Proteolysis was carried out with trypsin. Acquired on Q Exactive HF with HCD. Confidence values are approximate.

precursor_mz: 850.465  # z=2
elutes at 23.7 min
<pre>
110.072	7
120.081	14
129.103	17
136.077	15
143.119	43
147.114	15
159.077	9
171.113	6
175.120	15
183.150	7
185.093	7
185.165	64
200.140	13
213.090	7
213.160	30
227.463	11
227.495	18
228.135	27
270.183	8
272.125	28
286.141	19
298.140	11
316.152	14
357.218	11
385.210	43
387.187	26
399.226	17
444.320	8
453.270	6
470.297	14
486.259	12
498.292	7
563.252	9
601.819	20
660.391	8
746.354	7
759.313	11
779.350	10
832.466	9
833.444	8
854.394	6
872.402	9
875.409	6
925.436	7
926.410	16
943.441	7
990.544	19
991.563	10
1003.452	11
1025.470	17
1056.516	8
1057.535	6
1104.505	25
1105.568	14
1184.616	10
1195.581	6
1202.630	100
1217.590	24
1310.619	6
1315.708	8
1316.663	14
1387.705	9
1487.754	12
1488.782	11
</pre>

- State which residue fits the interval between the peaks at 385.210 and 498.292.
  That is a gap of 113.082, so it matches leucine or isoleucine (L/I) (residue mass 113.084).

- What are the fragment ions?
  y1 +K 147.114
y4 +LAL 444.320
y6 +TD 660.391
y8 +TA 832.466
y10 +GT 990.544
y11 +N[+0.9840] 1105.568
y12 +P 1202.630
y12++ 601.819
y13 +L 1315.708
y15 +GD 1487.754
b2 +LV 213.160
b3 +G 270.183
b4 +D 385.210
b5 +L 498.292
y1-H2O 129.103
y12-H2O 1184.616
a2 185.165
a5 470.297
internal VGD 272.125
internal GDL 286.141

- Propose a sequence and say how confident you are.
  1. LVGDLPN[+0.9840]GTTATDLALK: 0.99

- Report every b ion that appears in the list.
  b2, b3, b4 and b5.

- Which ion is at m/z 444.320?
  The peak at m/z 444.320 comes from y4, that is, the last 4 residues (LALK), charge 1+.

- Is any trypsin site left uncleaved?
  Missed cleavages: none.